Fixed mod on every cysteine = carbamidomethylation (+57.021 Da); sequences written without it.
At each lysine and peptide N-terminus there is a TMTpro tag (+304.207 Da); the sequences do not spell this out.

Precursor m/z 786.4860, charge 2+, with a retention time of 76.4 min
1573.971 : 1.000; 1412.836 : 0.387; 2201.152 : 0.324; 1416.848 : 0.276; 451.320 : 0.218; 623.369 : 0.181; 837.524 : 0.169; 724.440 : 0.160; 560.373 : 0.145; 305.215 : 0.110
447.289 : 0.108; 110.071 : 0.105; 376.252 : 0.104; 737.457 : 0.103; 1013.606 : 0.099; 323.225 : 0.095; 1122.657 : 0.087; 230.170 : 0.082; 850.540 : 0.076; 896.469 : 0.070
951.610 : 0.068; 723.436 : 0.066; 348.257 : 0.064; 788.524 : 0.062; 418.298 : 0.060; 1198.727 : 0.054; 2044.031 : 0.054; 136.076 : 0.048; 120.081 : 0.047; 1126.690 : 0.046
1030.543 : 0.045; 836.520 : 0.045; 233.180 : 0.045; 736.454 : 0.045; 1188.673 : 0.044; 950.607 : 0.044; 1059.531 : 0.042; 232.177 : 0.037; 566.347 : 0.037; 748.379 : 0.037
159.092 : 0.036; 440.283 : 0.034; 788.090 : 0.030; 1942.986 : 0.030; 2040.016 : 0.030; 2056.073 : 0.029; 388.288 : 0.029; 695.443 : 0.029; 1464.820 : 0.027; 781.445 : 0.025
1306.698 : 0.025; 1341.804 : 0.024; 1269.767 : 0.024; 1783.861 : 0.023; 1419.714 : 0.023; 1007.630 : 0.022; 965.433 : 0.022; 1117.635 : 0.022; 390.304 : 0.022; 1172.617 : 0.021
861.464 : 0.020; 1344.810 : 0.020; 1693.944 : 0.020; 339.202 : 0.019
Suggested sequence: AALYIIGDK [99%]
Chemical formula: C61[13C]14H124N12[15N]4O19
Precursor error: -0.3 ppm
Bonds covered: 8 of 8
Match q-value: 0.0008
Residues whose order the peaks leave open: none
Peak identities:
451.320: y1
566.347: y2
623.369: y3
736.454: y4
376.252: b1
447.289: b2
560.373: b3
723.436: b4
836.520: b5
348.257: a1
695.443: a4
136.076: Y immonium
305.215: tag ion

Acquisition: Source organism: Rattus norvegicus. Experimental condition: material: hippocampus; time: aged (70 weeks old at start); tmt mix: ethanol gavage and water gavage rats; fraction: 15. The digest was prepared with trypsin. These spectra were measured on Q Exactive HF.